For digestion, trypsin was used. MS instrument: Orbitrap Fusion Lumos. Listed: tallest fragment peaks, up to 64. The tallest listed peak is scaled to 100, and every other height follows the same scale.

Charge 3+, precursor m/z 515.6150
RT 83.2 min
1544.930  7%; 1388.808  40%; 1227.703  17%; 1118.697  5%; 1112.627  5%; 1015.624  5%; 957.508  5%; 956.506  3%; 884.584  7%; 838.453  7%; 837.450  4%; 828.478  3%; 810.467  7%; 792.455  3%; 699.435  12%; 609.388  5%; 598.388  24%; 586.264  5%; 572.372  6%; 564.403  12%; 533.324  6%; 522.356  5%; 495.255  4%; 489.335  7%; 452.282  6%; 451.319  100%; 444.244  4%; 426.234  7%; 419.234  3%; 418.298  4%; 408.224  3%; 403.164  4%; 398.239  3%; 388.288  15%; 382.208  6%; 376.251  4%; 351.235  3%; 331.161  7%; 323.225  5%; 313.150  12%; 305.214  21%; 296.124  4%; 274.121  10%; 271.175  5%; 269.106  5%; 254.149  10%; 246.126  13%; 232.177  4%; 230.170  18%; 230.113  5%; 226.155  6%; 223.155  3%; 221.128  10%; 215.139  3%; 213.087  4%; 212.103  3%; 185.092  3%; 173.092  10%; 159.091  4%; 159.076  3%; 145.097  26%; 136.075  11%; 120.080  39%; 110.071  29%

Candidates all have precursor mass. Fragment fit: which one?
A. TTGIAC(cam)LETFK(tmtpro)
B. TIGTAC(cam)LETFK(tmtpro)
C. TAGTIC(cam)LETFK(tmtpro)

C; TAGTIC(cam)LETFK(tmtpro).

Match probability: 99%
Interpreted peaks: 120.080 -> F immonium, 145.097 -> a2, 159.076 -> GT internal, 173.092 -> b2, 212.103 -> b3-18, 215.139 -> TI internal, 230.113 -> b3, 246.126 -> IC(cam)-28 internal, 274.121 -> IC(cam) internal, 305.214 -> intact tag, 313.150 -> b4-18, 331.161 -> b4, 403.164 -> C(cam)LE internal, 426.234 -> b5-18, 444.244 -> b5, 451.319 -> y1, 586.264 -> b6-18, 598.388 -> y2, 699.435 -> y3, 810.467 -> y4-18, 828.478 -> y4